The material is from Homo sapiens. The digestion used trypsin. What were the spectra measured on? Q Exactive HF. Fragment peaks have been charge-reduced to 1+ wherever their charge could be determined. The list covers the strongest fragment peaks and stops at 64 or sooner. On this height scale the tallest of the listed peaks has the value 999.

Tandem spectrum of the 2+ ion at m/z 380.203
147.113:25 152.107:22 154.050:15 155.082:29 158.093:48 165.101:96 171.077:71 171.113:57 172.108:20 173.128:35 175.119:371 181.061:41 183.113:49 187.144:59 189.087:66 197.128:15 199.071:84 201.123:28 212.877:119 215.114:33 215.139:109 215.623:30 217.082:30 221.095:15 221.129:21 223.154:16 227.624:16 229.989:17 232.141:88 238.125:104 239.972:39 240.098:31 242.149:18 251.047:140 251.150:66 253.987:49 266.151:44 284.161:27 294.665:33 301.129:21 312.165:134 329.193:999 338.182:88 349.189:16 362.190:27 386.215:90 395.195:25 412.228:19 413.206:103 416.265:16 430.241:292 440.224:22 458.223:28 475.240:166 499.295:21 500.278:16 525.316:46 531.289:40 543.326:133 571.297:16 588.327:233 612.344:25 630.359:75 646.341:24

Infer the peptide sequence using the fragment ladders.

With a charge of 2+, the precursor at m/z 380.203 amounts to 758.391 Da as a neutral molecule.

From the C-terminus, the y series, with water plus one proton (19.018) as its origin:
y1 175.119: +156.101 = R
y2 232.141: +57.022 = G
y3 329.193: +97.052 = P
y4 430.241: +101.048 = T
y5 543.326: +113.085 = L/I
y6 630.359: +87.033 = S
Step from the last y ion to MH+: 129.04 = E

Calculated mass 758.392 Da; matched peptide ESLTPGR. The mass differences alone cannot distinguish L from I.

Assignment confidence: secure
Peak annotations: {"y1": 175.12, "y2": 232.14, "y3": 329.19, "y4": 430.24, "y4(2+)": 215.62, "y5": 543.33, "y6": 630.36, "b2": 217.08, "y1-NH3": 158.09, "y2-NH3": 215.11, "y3-NH3": 312.17, "y4-H2O": 412.23, "y5-H2O": 525.32, "y6-H2O": 612.34, "b2-H2O": 199.07, "b4-H2O": 413.21, "a2": 189.09, "internal-PG": 155.08, "internal-SL-CO": 173.13, "internal-SL-H2O": 183.11, "internal-LT-CO": 187.14, "internal-LT-H2O": 197.13, "internal-SL": 201.12, "internal-LT": 215.14}